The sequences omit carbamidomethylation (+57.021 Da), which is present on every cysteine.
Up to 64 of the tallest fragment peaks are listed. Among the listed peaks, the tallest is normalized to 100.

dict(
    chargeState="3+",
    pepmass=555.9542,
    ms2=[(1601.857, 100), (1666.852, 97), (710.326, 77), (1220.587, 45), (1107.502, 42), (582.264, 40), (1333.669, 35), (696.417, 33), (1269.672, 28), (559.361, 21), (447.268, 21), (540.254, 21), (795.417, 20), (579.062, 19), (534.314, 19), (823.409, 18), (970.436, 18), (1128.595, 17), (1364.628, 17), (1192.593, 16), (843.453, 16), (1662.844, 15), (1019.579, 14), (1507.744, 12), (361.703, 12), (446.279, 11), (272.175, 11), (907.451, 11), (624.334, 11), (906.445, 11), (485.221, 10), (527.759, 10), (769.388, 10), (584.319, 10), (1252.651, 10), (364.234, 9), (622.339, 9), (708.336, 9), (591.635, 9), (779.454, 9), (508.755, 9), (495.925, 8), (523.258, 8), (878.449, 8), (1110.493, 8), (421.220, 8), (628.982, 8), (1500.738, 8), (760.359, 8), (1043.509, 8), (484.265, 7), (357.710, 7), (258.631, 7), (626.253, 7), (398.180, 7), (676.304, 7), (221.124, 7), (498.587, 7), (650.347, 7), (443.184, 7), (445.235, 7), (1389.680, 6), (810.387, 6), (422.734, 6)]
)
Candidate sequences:
- FRYDQLM[Oxidation]HLLWK - firm
Calculated mass: 1664.8497 Da | Precursor mass error: -5.4 ppm | Bond coverage: 7 of 11 | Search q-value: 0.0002 | Measured neutral mass: 1664.841 Da
Marked peaks: 710.33 is b5, 1220.59 is b9, 1107.50 is b8, 582.26 is b4, 1333.67 is b10, 696.42 is y5, 1269.67 is b10-64, 559.36 is y4, 795.42 is a6, 823.41 is b6, 970.44 is b7, 1192.59 is a9, 843.45 is y6, 446.28 is y3, 907.45 is b7-64 13C, 906.45 is b7-64, 364.23 is int HLL, 779.45 is y6-64, 1043.51 is b8-64

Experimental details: Source species: Mus musculus. The enzyme used for digestion was trypsin. Instrument used: timsTOF Pro. The software merged each recognised isotope cluster into one peak at charge 1.